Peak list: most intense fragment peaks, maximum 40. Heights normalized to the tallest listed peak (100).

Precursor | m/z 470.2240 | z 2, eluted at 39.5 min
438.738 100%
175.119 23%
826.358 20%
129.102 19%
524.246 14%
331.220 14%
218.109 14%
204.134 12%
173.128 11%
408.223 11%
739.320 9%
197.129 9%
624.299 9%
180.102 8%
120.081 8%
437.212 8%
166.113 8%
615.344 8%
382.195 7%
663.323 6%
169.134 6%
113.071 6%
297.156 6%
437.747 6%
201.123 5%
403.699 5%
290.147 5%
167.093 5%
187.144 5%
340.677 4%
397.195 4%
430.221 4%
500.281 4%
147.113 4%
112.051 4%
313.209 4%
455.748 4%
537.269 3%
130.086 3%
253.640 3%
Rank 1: ISDSE[Carbamidomethyl]GFK (confidence 0.35)
Peak annotations:
imm(F)	120.081
y1-H2O	129.102
y1-NH3	130.086
y1	147.113
a2	173.128
b2	201.123
y4	537.269
y5	624.299
y6	739.320
y7	826.358

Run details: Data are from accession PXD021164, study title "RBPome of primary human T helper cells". The sample comes from Homo sapiens. Experimental condition: material: induced regulatory CD4+ T cells; treatment: UV crosslinking; extract: oligo-dT RNA interactome capture eluate, RNase treated. Proteins were cut into peptides with trypsin. Precursors were fragmented using HCD; instrument: Q Exactive HF.